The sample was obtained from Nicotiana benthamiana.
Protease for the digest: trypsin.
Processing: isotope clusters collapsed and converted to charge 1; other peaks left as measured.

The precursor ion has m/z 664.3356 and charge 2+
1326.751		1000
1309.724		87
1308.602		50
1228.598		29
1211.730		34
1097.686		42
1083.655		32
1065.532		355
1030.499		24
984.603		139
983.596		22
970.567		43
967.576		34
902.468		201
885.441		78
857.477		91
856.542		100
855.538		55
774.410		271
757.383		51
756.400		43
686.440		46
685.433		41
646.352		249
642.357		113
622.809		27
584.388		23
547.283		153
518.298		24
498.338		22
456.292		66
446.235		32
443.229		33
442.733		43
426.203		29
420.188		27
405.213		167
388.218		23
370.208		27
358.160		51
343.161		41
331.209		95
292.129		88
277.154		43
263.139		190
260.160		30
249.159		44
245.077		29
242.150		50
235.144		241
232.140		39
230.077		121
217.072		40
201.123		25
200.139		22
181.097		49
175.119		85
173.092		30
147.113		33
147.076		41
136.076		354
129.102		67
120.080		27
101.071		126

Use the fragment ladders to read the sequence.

A precursor at m/z 664.3356 with charge 2+ means a neutral mass of 1326.657 Da.

y ladder from the C-terminus, baseline water + proton = 19.018:
y1 175.119: +156.101 = R
y2 232.140: +57.021 = G
y3 331.209: +99.069 = V
y4 446.235: +115.026 = D
y5 547.283: +101.048 = T
y6 646.352: +99.069 = V
y7 774.410: +128.058 = Q
y8 902.468: +128.058 = Q
y9 1065.532: +163.064 = Y
y10 1228.598: +163.066 = Y
From the final y ion to the whole peptide (MH+): 99.07 = V

b ladder, read from the N-terminal end, beginning with a proton (1.007):
b2 263.139: +262.132 = tentatively V + Y, order unknown
b3 426.203: +163.064 = Y

Match: VYYQQVTDVGR, calculated mass 1326.657 Da.

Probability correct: 0.99
Annotation:
m/z 101.071: immonium Q
m/z 136.076: immonium Y
m/z 175.119: y1
m/z 201.123: internal-VT
m/z 232.140: y2
m/z 235.144: a2
m/z 263.139: b2
m/z 292.129: internal-YQ
m/z 331.209: y3
m/z 420.188: internal-YQQ
m/z 426.203: b3
m/z 442.733: y8-H2O++
m/z 443.229: y8-NH3++
m/z 446.235: y4
m/z 547.283: y5
m/z 646.352: y6
m/z 756.400: y7-H2O
m/z 757.383: y7-NH3
m/z 774.410: y7
m/z 885.441: y8-NH3
m/z 902.468: y8
m/z 1065.532: y9
m/z 1228.598: y10